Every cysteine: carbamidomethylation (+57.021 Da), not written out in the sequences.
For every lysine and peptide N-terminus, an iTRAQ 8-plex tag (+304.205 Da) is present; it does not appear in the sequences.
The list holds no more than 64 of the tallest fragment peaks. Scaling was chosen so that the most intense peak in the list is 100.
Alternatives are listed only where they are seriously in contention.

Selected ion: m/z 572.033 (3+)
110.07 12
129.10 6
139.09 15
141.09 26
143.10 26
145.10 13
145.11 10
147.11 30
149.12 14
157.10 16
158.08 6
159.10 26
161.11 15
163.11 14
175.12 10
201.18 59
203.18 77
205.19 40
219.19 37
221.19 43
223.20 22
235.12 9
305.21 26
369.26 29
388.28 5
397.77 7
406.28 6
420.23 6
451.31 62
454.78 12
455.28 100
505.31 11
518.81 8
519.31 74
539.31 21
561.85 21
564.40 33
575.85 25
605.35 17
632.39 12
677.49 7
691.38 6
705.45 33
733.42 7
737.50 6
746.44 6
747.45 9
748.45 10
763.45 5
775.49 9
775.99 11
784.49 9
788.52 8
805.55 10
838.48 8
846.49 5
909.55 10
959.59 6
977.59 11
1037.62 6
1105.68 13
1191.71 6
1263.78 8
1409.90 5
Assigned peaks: y(1) 451.31, y(2) 564.40, y(3) 677.49, y(4) 805.55, y(6) 977.59, b(1) 737.50, b(1)^2+ 369.26, b(2)^2+ 397.77, b(3) 909.55, b(3)^2+ 455.28, b(4) 1037.62, b(4)^2+ 519.31, b(5)^2+ 575.85, b(6) 1263.78, b(6)^2+ 632.39, y(4)-NH3 788.52, y(6)-H2O 959.59
Match: KGDQILK (0.99)
Molecular formula: C56[13C]21H136N19[15N]3O20
Calculated monoisotopic mass: 1713.0917 Da
Explained intensity: 34%
Bonds covered: 6 of 6
Observed mass: 1713.077 Da
Order not shown by the fragments: none

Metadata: Sampled organism(s): Sus scrofa domesticus. Sample conditions: run type: fraction series; strain: Duroc x Landrace x Large White crossbred; material: longissimus dorsi skeletal muscle; multiplexed diets: control (1.31% lysine), lysine deficiency (0.83% lysine), lysine rescue, pooled reference; fraction: 12. Protein cleavage by trypsin. Spectra were recorded on Orbitrap Fusion using HCD fragmentation.